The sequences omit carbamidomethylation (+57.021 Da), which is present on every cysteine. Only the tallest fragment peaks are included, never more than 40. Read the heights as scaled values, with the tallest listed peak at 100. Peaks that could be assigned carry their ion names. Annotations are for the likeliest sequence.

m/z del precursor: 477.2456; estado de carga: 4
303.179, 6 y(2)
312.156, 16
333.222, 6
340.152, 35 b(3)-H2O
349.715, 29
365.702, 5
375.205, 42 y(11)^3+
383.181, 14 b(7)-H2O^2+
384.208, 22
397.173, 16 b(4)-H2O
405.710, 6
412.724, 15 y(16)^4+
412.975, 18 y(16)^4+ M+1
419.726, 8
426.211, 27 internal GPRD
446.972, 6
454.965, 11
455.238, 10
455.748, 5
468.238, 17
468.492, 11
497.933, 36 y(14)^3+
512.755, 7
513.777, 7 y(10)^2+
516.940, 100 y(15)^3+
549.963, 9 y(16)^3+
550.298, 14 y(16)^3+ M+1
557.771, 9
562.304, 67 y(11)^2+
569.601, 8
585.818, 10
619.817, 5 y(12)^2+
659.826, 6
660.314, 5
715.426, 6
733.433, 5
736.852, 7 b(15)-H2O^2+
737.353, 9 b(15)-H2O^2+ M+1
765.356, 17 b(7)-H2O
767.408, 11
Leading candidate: EEVGPRDPGGRGEPGLQR
Confidence in the match: very likely
Modified residues: none; Elemental formula: C78H128N28O28; Monoisotopic mass: 1904.9453 Da; Cleavages seen: 7 of 17; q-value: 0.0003; Protein's organism: Mus musculus; Observed mass: 1904.953 Da

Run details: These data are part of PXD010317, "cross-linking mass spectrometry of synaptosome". The sample was taken from Mus musculus. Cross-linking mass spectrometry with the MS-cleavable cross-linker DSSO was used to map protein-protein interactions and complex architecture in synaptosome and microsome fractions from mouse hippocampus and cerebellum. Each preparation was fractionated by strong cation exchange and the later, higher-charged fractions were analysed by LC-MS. Proteins were digested with trypsin. Acquisition: CID on LTQ Orbitrap Elite.